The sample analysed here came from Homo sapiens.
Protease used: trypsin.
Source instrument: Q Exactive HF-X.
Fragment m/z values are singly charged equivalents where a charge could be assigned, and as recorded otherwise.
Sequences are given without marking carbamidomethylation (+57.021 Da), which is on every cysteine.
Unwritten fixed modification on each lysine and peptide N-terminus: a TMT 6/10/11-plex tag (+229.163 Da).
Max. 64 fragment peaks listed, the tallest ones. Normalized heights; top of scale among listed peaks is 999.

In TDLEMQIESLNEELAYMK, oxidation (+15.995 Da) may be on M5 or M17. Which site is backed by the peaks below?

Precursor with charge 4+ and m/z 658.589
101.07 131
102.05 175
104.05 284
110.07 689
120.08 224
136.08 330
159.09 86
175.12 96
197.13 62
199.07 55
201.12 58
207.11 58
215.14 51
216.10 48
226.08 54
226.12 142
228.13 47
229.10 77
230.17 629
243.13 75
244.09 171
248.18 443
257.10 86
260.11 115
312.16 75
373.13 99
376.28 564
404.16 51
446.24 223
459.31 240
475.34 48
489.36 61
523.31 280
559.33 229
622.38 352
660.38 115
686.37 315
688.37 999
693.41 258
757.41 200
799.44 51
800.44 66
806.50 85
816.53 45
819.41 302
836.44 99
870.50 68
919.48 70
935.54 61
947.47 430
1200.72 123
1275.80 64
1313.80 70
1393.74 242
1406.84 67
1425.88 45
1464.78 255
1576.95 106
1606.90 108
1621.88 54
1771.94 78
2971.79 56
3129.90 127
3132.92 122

The signal assigned to y3 at 686.37, b5 at 819.41 and b6 at 947.47 is compatible with M17 and not with M5. The modified site is M17, giving TDLEMQIESLNEELAYM[Oxidation]K.

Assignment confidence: 99%
Assignments:
376.28: y1
523.31: y2
686.37: y3
757.41: y4
870.50: y5
446.24: b2
559.33: b3
688.37: b4
819.41: b5
947.47: b6
459.31: y2-CH4SO
622.38: y3-CH4SO
693.41: y4-CH4SO
806.50: y5-CH4SO
935.54: y6-CH4SO
660.38: a4
919.48: a6
373.13: internal NEE
101.07: imm Q
102.05: imm E
104.05: imm M
136.08: imm Y
230.17: cleaved tag